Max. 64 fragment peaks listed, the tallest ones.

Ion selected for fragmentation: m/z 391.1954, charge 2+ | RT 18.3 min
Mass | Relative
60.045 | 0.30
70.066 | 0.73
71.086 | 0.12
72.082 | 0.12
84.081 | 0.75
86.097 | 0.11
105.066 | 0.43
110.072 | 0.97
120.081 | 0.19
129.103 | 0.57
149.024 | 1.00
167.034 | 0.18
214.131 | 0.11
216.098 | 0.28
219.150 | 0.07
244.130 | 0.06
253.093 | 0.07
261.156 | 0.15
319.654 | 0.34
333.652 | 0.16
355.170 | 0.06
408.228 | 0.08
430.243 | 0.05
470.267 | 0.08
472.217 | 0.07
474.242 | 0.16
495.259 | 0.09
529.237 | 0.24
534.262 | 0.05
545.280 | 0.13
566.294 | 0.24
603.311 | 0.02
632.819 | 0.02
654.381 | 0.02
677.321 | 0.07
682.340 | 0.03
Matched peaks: y2 +NK 261.156, y3 +F 408.228, y4 +S 495.259, y5 +A 566.294, b2 +SQ 216.098, y1-H2O 129.103, y2-NH3 244.130, y6-NH3 677.321, a1 60.045, Imm-K-NH3 84.081, Imm-F 120.081
Top hit: SQASFNK (firm, 99%)
Share of listed intensity explained: 34%; Order not shown by the fragments: S1-Q2, N6-K7

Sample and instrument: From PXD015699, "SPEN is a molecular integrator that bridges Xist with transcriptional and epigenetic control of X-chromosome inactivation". Derived from Mus musculus. Experimental condition: material: nuclear extract; extract: GFP-trap immunoprecipitate. Digestion of the proteins employed trypsin. Measured on Q Exactive HF-X (HCD).